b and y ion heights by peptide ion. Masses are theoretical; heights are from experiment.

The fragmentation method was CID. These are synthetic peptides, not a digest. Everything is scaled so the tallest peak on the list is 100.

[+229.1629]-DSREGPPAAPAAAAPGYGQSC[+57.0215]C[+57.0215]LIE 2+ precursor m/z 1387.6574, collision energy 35
588.330|2 b3
675.354|1 b12(2+)
710.873|2 b13(2+)
717.373|6 b4
746.391|2 b14(2+)
774.394|7 b5
871.447|3 b6
904.960|2 b17(2+)
909.380|5 y7
933.471|2 b18(2+)
966.402|4 y8
968.500|3 b7
997.500|11 b19(2+)
1039.537|16 b8
1041.016|8 b20(2+)
1110.574|51 b9
1121.031|7 b21(2+)
1129.465|4 y9
1186.487|10 y10
1201.047|16 b22(2+)
1207.627|9 b10
1257.589|57 b23(2+)
1278.664|15 b11
1283.539|97 y11
1314.131|82 b24(2+)
1349.701|18 b12
1354.577|23 y12
1420.738|25 b13
1425.614|2 y13
1491.775|100 b14
1496.651|2 y14
1588.828|7 b15
1645.850|4 b16
1664.741|19 y16
1735.778|5 y17
1806.815|3 y18
1808.913|13 b17
1865.934|3 b18
1903.868|1 y19
1993.993|4 b19

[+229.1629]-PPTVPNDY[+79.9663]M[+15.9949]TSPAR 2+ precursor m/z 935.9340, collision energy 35
327.223|1 b1
343.209|6 y3
430.241|3 y4
525.323|28 b3
531.289|2 y5
624.392|100 b4
673.776|2 y11(2+)
678.324|1 y6
721.445|2 b5
772.826|1 y13(2+)
835.488|5 b6
921.354|22 y7
950.514|39 b7
1036.380|4 y8
1150.423|4 y9
1193.544|2 b8
1247.476|95 y10
1340.579|2 b9
1346.545|16 y11
1447.592|4 y12
1528.659|3 b11
1544.645|7 y13
1696.749|4 b13

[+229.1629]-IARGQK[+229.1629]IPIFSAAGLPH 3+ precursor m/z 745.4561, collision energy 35
253.130|6 y2
556.869|2 b6(2+)
570.393|3 b3
613.411|5 b7(2+)
652.341|6 y7
661.937|21 b8(2+)
718.479|7 b9(2+)
792.013|3 b10(2+)
832.988|6 y14(2+)
835.530|4 b11(2+)
871.048|4 b12(2+)
906.567|7 b13(2+)
911.038|1 y15(2+)
935.077|65 b14(2+)
991.619|100 b15(2+)
1009.547|1 y10
1040.146|8 b16(2+)
1225.814|2 b7

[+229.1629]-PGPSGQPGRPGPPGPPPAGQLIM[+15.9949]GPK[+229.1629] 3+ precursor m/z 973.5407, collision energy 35
753.409|33 b6
928.519|33 y17(2+)
1083.606|67 y20(2+)
1121.618|100 b22(2+)
1268.189|33 y24(2+)

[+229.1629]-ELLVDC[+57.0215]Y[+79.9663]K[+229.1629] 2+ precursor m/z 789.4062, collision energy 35
359.213|36 b1
376.276|62 y1
447.685|2 y4(2+)
472.297|55 b2
585.381|76 b3
610.303|3 y7(2+)
619.305|12 y2
684.449|79 b4
779.336|93 y3
799.476|100 b5
894.363|85 y4
959.507|7 b6
993.431|55 y5
1106.516|35 y6
1202.537|21 b7
1219.599|32 y7

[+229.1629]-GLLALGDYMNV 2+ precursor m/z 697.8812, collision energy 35
232.129|8 y2
363.170|8 y3
400.276|8 b2
513.360|26 b3
526.233|8 y4
584.397|100 b4
641.260|13 y5
754.502|8 b6
811.365|14 y7
869.529|24 b7
882.403|10 y8
995.487|2 y9
1032.593|39 b8
1163.633|40 b9
1277.676|2 b10

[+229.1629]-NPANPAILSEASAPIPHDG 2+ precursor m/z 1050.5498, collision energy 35
328.125|4 y3
344.213|18 b1
425.178|84 y4
432.714|4 y9(2+)
441.266|4 b2
497.235|4 y10(2+)
512.303|13 b3
538.262|2 y5
597.293|4 y12(2+)
626.346|67 b4
635.315|58 y6
653.836|9 y13(2+)
689.354|7 y14(2+)
706.352|16 y7
723.399|7 b5
793.384|18 y8
794.436|29 b6
830.420|11 y17(2+)
864.421|29 y9
907.520|69 b7
955.520|62 b17(2+)
993.464|27 y10
1013.034|100 b18(2+)
1020.604|78 b8
1080.496|16 y11
1107.636|13 b9
1193.580|27 y12
1236.679|31 b10
1306.664|4 y13
1307.716|38 b11
1377.701|11 y14
1394.748|31 b12
1465.785|71 b13
1474.754|36 y15
1562.838|7 b14
1588.797|7 y16
1659.834|7 y17
1675.922|100 b15
1756.886|20 y18
1772.974|2 b16

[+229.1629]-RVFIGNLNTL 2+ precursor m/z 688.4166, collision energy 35
233.150|5 y2
347.193|1 y3
386.271|9 b1
401.760|1 b5(2+)
458.782|41 b6(2+)
485.340|5 b2
515.324|39 b7(2+)
572.345|100 b8(2+)
574.320|2 y5
622.869|67 b9(2+)
632.408|49 b3
744.425|5 y7
745.492|27 b4
802.514|9 b5
891.493|2 y8
916.557|24 b6
990.562|1 y9
1029.641|26 b7
1143.684|21 b8
1244.731|1 b9

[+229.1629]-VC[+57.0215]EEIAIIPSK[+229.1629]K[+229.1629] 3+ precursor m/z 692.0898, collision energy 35
329.239|5 b1
376.276|6 y1
410.786|1 y3(2+)
459.313|79 y4(2+)
489.269|3 b2
515.855|27 y5(2+)
572.397|6 y6(2+)
607.915|7 y7(2+)
618.312|5 b3
664.458|7 y8(2+)
728.979|7 y9(2+)
733.534|2 y2
747.354|25 b4
793.500|3 y10(2+)
820.566|5 y3
849.997|6 b11(2+)
860.439|15 b5
873.515|19 y11(2+)
917.618|100 y4
931.476|43 b6
1030.703|14 y5
1044.560|34 b7
1143.786|2 y6
1157.644|20 b8
1214.824|2 y7

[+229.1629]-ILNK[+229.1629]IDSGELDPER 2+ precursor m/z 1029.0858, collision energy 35
343.254|3 b1
401.214|64 y3
456.338|3 b2
516.241|1 y4
570.381|2 b3
629.325|6 y5
714.927|3 b9(2+)
744.399|1 y11(2+)
758.368|1 y6
771.469|1 b10(2+)
801.420|2 y12(2+)
815.389|2 y7
828.982|18 b11(2+)
857.962|6 y13(2+)
902.421|58 y8
927.639|9 b4
942.030|3 b13(2+)
1017.448|2 y9
1040.723|5 b5
1130.532|3 y10
1155.750|66 b6
1242.782|3 b7
1299.804|2 b8
1428.846|9 b9
1487.790|1 y11
1541.930|3 b10
1601.833|2 y12
1656.957|100 b11
1714.917|4 y13
1883.053|4 b13

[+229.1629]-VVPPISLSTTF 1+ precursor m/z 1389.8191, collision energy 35
428.307|8 b2
525.360|1 b3
735.497|9 b5
822.529|8 b6
865.467|2 y8
935.613|10 b7
962.519|100 y9
1022.645|8 b8
1061.588|12 y10
1123.692|9 b9
1224.740|40 b10

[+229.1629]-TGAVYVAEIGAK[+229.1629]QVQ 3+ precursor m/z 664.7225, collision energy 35
246.145|6 y2
374.203|9 y3
430.264|6 y6(2+)
486.806|9 y7(2+)
558.345|6 b4
586.845|6 y9(2+)
636.380|14 y10(2+)
721.408|3 b5
731.461|11 y4
802.498|9 y5
809.982|100 b12(2+)
820.477|6 b6
859.520|17 y6
874.011|83 b13(2+)
923.546|71 b14(2+)
1020.556|11 b8
1172.684|6 y9

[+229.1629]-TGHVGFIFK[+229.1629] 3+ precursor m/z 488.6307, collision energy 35
263.153|11 b3(2+)
312.687|15 b4(2+)
318.718|2 y3(2+)
331.218|3 b1
341.198|38 b5(2+)
376.276|41 y1
388.239|3 b2
392.252|2 y4(2+)
414.732|97 b6(2+)
420.763|1 y5(2+)
470.297|24 y6(2+)
471.274|100 b7(2+)
523.344|100 y2
525.298|34 b3
538.826|1 y7(2+)
544.808|12 b8(2+)
624.367|5 b4
636.428|28 y3
681.388|4 b5
783.497|8 y4
828.457|3 b6
840.518|14 y5

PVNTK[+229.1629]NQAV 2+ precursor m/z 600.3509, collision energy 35
197.128|3 b2
311.171|11 b3
317.182|3 y3
385.242|7 b5(2+)
394.745|2 y5(2+)
412.219|7 b4
431.225|12 y4
442.264|8 b6(2+)
445.269|2 y6(2+)
502.290|30 y7(2+)
506.293|70 b7(2+)
541.811|100 b8(2+)
551.825|14 y8(2+)
769.477|37 b5
788.483|12 y5
883.520|12 b6
889.530|15 y6
1003.573|22 y7
1011.578|2 b7